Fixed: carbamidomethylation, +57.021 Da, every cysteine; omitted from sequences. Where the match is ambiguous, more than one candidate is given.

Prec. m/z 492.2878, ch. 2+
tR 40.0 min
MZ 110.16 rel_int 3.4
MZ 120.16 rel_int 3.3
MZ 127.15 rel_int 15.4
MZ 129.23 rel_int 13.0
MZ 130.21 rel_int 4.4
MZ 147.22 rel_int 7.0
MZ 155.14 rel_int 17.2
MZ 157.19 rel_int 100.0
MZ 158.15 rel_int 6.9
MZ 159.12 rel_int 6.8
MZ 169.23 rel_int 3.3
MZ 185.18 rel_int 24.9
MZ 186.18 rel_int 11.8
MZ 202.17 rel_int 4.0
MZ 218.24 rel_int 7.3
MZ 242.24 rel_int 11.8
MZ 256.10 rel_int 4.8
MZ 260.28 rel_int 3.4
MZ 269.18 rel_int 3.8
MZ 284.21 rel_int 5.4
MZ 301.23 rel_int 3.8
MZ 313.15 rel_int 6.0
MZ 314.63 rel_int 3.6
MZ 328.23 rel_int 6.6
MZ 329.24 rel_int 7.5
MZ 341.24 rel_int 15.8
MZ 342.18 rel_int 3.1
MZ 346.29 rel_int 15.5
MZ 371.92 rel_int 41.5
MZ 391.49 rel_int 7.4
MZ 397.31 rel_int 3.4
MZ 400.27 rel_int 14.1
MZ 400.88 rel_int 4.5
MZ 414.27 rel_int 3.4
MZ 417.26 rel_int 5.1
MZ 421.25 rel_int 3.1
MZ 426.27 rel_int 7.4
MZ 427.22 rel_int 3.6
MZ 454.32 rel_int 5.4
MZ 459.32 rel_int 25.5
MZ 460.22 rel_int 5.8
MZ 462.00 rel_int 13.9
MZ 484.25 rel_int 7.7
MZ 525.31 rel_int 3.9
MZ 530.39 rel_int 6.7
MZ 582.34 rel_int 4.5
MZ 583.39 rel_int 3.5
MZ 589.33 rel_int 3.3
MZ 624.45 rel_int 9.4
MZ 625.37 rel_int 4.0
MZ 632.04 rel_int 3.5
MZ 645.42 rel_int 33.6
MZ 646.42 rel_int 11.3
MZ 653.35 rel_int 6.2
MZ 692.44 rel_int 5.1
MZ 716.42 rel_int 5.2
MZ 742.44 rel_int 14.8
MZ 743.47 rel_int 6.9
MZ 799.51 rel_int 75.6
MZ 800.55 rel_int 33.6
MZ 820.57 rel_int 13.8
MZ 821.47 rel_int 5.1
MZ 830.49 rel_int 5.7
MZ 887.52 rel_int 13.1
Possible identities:
* AIGPWIQAK, 99%
Elemental formula: C47H74N12O11 | Precursor mass error: +1.1 ppm | Bonds covered: 7 of 8 | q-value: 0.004 | Organism: Homo sapiens | Observed mass: 982.561 Da | Peptide ends: one end was not made by the enzyme
Annotated peaks:
| m/z | ion |
|---|---|
| 129.23 | y1-H2O |
| 147.22 | y1 |
| 157.19 | a2 |
| 185.18 | b2 |
| 218.24 | y2 |
| 242.24 | b3 |
| 328.23 | y3-H2O |
| 329.24 | y3-NH3 |
| 346.29 | y3 |
| 371.92 | y6++ |
| 400.27 | y7++ |
| 459.32 | y4 |
| 460.22 | y4 13C |
| 525.31 | b5 |
| 645.42 | y5 |
| 646.42 | y5 13C |
| 742.44 | y6 |
| 743.47 | y6 13C |
| 799.51 | y7 |
| 800.55 | y7 13C |
| 820.57 | b8-NH3 |
| 821.47 | b8-NH3 13C |

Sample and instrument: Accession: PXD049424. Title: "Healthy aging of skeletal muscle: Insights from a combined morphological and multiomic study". The sample originates from Homo sapiens. Sample details: material: skeletal muscle biopsy; clinical group: healthy (no neuromuscular disorder); extract: whole tissue protein lysate, tryptic digest. Proteolysis: trypsin. Data were collected with HCD fragmentation on Orbitrap Fusion Lumos. Expect fragment mass errors of up to 0.5 m/z.